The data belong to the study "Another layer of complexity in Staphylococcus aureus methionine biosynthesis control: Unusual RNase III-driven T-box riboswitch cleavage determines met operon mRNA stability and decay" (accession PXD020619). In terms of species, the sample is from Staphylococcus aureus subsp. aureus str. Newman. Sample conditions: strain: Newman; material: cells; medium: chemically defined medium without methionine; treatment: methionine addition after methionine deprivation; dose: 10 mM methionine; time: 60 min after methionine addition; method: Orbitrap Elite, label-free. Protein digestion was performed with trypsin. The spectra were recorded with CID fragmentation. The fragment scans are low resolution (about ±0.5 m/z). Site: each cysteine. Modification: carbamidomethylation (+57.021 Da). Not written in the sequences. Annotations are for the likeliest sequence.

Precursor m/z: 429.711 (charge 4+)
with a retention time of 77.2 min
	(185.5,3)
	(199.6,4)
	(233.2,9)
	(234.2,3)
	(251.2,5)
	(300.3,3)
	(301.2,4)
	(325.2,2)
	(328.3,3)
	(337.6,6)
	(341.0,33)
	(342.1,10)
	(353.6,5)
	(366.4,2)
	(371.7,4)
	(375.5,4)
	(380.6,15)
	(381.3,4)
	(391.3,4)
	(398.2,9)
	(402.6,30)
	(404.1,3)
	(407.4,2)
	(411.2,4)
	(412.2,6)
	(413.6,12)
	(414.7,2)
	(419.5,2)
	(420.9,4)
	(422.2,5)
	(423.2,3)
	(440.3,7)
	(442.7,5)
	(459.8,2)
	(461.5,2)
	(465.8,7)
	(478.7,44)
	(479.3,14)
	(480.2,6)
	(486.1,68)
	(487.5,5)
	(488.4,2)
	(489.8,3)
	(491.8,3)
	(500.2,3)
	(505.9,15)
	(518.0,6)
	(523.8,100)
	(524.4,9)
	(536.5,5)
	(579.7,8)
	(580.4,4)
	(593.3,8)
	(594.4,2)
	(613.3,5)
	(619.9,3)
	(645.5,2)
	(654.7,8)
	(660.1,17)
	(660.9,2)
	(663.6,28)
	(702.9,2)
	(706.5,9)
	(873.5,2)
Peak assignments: [(391.3, "y3 +PFK"), (593.3, "y5 +DS"), (706.5, "y6 +L"), (422.2, "y7++ +H"), (478.7, "y8++ +L"), (536.5, "y9++ +D"), (579.7, "y10++ +S"), (660.1, "y11++ +C"), (486.1, "y12+++ +H"), (523.8, "y13+++ +I"), (398.2, "b3 +FIH"), (380.6, "b6++ +CSD"), (873.5, "b7 +L"), (505.9, "b8++ +H"), (619.9, "b10++ +LD"), (663.6, "b11++ +S"), (233.2, "a2"), (413.6, "b10+++ or y7-H2O++"), (594.4, "y5 isotope")]
Potential peptides:
* FIHCSDLHLDSPFK (confidence 99%)
Modified residues: only the fixed ones | Elemental formula: C78H114N20O22S | Share of listed intensity explained: 59% | Cleavages seen: 11 of 13 | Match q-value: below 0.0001 | Organism: Staphylococcus aureus | Measured neutral mass: 1714.815 Da